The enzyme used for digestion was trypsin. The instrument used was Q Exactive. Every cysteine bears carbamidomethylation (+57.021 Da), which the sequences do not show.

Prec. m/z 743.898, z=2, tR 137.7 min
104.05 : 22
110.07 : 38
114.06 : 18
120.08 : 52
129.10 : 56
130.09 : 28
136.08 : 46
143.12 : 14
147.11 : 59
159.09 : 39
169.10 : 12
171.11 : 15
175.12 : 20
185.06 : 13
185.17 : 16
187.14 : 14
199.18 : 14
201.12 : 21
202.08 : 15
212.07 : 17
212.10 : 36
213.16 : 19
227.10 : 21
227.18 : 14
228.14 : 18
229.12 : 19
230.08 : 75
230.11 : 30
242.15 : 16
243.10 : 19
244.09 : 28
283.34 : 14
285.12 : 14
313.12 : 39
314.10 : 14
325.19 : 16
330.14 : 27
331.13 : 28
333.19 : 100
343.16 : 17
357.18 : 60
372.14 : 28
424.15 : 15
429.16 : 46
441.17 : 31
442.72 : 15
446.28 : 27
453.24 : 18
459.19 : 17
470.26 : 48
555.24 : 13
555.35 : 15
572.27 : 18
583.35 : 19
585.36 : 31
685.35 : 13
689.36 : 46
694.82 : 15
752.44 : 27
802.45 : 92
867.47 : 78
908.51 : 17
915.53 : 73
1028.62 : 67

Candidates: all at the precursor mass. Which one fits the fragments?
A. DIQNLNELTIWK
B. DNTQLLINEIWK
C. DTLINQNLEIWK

Result: B, DNTQLLINEIWK. b and y ions matched in the spectrum: 5 for A, 12 for B and 5 for C.

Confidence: 99%
Peak identities: 333.19 is y2+ | 802.45 is y6+ | 230.08 is b2+ | 915.53 is y7+ | 1028.62 is y8+ | 357.18 is internal INE | 147.11 is y1+ | 129.10 is y1-H2O+ | 470.26 is internal LINE | 689.36 is y5+ | 159.09 is imm. W | 313.12 is b3-H2O+ | 212.10 is internal TQ-H2O | 441.17 is b4-H2O+ | 230.11 is internal TQ | 331.13 is b3+ | 244.09 is internal NE | 130.09 is y1-NH3+ | 446.28 is y3+ | 572.27 is b5+ | 228.14 is internal IN | 212.07 is b2-H2O+ | 459.19 is b4+ | 242.15 is internal QL | 202.08 is a2+ | 314.10 is b3-NH3+ | 199.18 is internal LL-CO | 227.18 is internal LL | 555.24 is b5-NH3+ | 685.35 is b6+